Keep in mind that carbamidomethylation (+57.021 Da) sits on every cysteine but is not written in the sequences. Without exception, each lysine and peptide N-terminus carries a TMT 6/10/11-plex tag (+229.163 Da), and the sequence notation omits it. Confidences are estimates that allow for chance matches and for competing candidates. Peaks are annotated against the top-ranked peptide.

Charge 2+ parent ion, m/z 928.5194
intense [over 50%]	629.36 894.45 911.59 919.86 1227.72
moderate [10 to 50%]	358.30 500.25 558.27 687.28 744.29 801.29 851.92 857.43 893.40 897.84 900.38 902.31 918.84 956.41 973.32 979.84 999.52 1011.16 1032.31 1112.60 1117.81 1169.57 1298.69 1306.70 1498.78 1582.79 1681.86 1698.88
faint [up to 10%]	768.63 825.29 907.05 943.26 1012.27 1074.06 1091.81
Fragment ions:
358.30: b1
558.27: b3
629.36: y5
687.28: b4
744.29: y6
801.29: b5
857.43: y7
900.38: b6
919.86: prec-H2O++
956.41: y8
999.52: b7
1112.60: b8
1169.57: y10
1227.72: b9
1298.69: y11
1498.78: y13
1582.79: b12
1681.86: b13
Peptide: QAEENVVIDILEVR, probability 99%
Modified residues: only the fixed ones | Formula: C78[13C]4H139N20[15N]O27 | Calculated mass: 1855.0254 Da | Precursor error: -0.6 ppm | Intensity explained: 57% | Bonds covered: 10 of 13 | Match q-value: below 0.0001 | Protein match: VPS10 domain-containing receptor SorCS2 (Sorcs2, Q9EPR5) | Location: 436-449 | Measured neutral mass: 1855.024 Da | Residues whose order the peaks leave open: A2-E3, I10-E12

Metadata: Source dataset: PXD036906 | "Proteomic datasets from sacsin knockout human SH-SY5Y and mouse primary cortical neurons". Taxonomy: Mus musculus. Proteins were subjected to digestion with trypsin. Fragment ions were generated by CID. Low-resolution MS/MS; allow 0.5 m/z on fragment masses.